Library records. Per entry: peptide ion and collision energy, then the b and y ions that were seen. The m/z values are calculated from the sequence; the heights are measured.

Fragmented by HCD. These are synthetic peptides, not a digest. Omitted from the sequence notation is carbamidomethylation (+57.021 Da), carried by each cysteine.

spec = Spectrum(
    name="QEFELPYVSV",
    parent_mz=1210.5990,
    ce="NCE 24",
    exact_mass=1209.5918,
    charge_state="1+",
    mass=[258.108,304.187,405.177,534.219,564.303,647.304,677.387,744.356,806.429,907.420,953.498,1006.488,1093.520],
    abundance=[2.0,2.0,2.0,11.0,100.0,40.0,13.0,4.0,2.0,13.0,3.0,66.0,14.0],
    ann=["b2","y3","b3","b4","y5","b5","y6","b6","y7","b7","y8","b8","b9"]
)

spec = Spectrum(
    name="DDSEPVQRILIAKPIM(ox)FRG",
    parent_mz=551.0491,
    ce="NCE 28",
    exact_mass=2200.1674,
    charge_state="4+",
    mass=[231.061,318.093,368.694,432.742,447.136,468.260,477.627,520.313,524.802,553.336,581.344,585.687,628.701,657.712,736.381,864.476,878.027,935.513],
    abundance=[18.0,6.0,10.0,2.0,2.0,2.0,2.0,4.0,5.0,2.0,5.0,100.0,8.0,41.0,24.0,2.0,5.0,3.0],
    ann=["b2","b3","y6^2","y7^2","b4","y8^2","y12^3","y13^3","y9^2","y14^3","y10^2","y15^3","y16^3","y17^3","y6","y7","y15^2","y8"]
)

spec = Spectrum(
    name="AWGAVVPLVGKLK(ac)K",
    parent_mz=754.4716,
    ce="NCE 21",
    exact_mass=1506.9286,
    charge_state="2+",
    mass=[258.124,315.145,317.218,386.182,485.251,561.884,584.319,597.403,615.419,625.913,681.419,714.487,718.953,893.524,924.624,1023.693,1122.761,1250.819,1361.830],
    abundance=[8.0,7.0,2.0,11.0,32.0,3.0,42.0,3.0,7.0,24.0,2.0,2.0,3.0,3.0,100.0,36.0,12.0,13.0,3.0],
    ann=["b2","b3","y2","b4","b5","y10^2","b6","y11^2","y5","y12^2","b13^2","y6","y13^2","b9","y8","y9","y10","y12","b13"]
)

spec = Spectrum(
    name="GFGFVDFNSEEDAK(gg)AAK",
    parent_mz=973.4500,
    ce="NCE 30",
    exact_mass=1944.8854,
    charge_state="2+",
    mass=[147.113,205.097,218.150,262.119,289.187,409.187,508.255,531.325,602.362,623.282,662.312,717.389,719.826,769.360,770.351,842.894,846.432,871.405,975.474,1062.506,1176.549,1323.618,1438.645,1537.713,1741.803],
    abundance=[16.0,51.0,19.0,83.0,40.0,44.0,12.0,29.0,42.0,10.0,5.0,32.0,6.0,9.0,7.0,4.0,30.0,8.0,32.0,75.0,82.0,52.0,100.0,38.0,3.0],
    ann=["y1","b2","y2","b3","y3","b4","b5","y4","y5","b6","y11^2","y6","y12^2","y13^2","b7","y14^2","y7","y15^2","y8","y9","y10","y11","y12","y13","y15"]
)

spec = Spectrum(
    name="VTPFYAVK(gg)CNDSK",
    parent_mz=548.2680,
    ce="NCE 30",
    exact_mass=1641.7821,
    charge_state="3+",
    mass=[147.113,201.123,234.145,312.126,349.172,433.195,463.215,482.729,518.248,599.780,623.245,673.314,679.345,721.840,772.364,865.383,964.452,1035.489,1198.552,1345.620],
    abundance=[7.0,51.0,31.0,1.0,6.0,9.0,12.0,8.0,5.0,21.0,39.0,12.0,2.0,100.0,10.0,41.0,21.0,30.0,28.0,6.0],
    ann=["y1","b2","y2","y5^2","y3","y6^2","y4","y7^2","y8^2","y9^2","y5","y10^2","b6","y11^2","y12^2","y6","y7","y8","y9","y10"]
)

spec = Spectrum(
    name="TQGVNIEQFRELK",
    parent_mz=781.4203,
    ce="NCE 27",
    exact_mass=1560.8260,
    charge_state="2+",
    mass=[147.113,230.114,260.197,287.135,386.203,389.239,500.246,545.341,588.822,613.330,638.356,651.826,666.867,692.409,708.367,730.896,742.373,820.468,949.510,1062.594,1176.637,1275.706,1302.644,1332.727,1415.728],
    abundance=[22.0,99.0,38.0,67.0,33.0,6.0,14.0,24.0,10.0,18.0,15.0,16.0,97.0,30.0,18.0,16.0,24.0,45.0,84.0,36.0,96.0,8.0,26.0,100.0,18.0],
    ann=["y1","b2","y2","b3","b4","y3","b5","y4","y9^2","b6","y10^2","b11^2","y11^2","y5","b12^2","y12^2","b7","y6","y7","y8","y9","y10","b11","y11","b12"]
)

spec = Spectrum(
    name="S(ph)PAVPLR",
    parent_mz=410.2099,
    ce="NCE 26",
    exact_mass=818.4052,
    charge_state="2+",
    mass=[175.119,242.666,265.058,326.711,336.096,385.256,435.164,484.324,555.361,652.414],
    abundance=[4.0,1.0,3.0,36.0,7.0,56.0,1.0,100.0,27.0,4.0],
    ann=["y1","y4^2","b2","y6^2","b3","y3","b4","y4","y5","y6"]
)

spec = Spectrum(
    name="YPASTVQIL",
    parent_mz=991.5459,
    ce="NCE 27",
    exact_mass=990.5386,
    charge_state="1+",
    mass=[132.102,261.123,332.160,373.245,419.193,472.313,520.240,619.309,660.393,747.367,828.483,860.451],
    abundance=[2.0,5.0,7.0,7.0,10.0,1.0,16.0,51.0,2.0,78.0,10.0,100.0],
    ann=["y1","b2","b3","y3","b4","y4","b5","b6","y6","b7","y8","b8"]
)